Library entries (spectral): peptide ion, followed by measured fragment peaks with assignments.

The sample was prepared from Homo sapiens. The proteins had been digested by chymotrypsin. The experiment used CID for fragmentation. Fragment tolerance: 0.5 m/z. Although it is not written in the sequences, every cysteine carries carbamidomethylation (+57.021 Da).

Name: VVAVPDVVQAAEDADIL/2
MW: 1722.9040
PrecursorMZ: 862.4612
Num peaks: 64
369.2 176 b4
675.4 109 y6
680.4 173 b7
681.4 115
740.3 161
740.9 226
746.5 120 y7
747.6 150
767.3 94
779.4 199 b8
780.4 180
783.6 85
789.3 115
790.9 206
793.1 92
797.2 999
798.0 204
800.4 89
801.4 83
802.5 95
805.3 121
807.4 96
812.9 112
817.3 146 y8
819.1 175
826.6 83
830.3 107
831.3 92
835.2 86
836.4 95
841.3 109
844.7 106
845.4 151
847.4 100
848.2 109
850.7 121
851.6 104
853.8 107
907.5 108 b9
908.5 95
931.7 131
945.4 184 y9
946.4 133 y9+i
978.6 129 b10
979.6 140
984.3 150
985.2 82
993.9 89
1044.5 99 y10
1045.5 122
1049.6 170 b11
1050.6 182
1097.3 87
1111.5 97
1146.8 147
1147.8 125
1178.6 133 b12
1179.6 108 b12+i
1224.6 91
1225.6 98
1355.6 169 y13
1356.7 279
1479.7 190 b15
1480.7 303
Chance of being right: 99%

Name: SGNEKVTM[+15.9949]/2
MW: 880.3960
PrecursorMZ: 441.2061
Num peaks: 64
145.1 34 b2
166.1 164 y1
244.1 31
249.1 40 y2-H2O
259.2 24 b3
260.1 87
267.1 266 y2
268.2 26
276.2 24
285.2 208
294.2 114
338.6 25
339.4 26
342.1 35
351.3 33
352.3 24
360.5 59
366.3 54 y3
369.3 322 y6²⁺
371.2 40 b4-NH3
375.0 25
380.5 24
383.8 29
388.2 103 b4
389.2 39
391.8 27
395.3 23
397.9 51
400.2 65
400.9 52
405.2 35
409.1 123
409.9 47
410.5 23
414.7 48
416.2 36
417.5 38
419.2 96
420.3 69
423.3 476
424.3 73
426.4 90
429.2 32
432.5 999 prec-H2O²⁺
433.3 157
435.4 33
463.3 58
494.3 184 y4
495.3 42 y4+i
516.2 48 b5
597.3 22 b6-H2O
598.3 34 b6-NH3
615.3 273 b6
616.3 80 b6+i
623.3 177 y5
624.4 47 y5+i
634.3 43
698.4 34 b7-H2O
699.4 52 b7-NH3
716.4 357 b7
717.4 137 b7+i
735.4 34
737.4 138 y6
738.4 44 y6+i
Chance of being right: 99%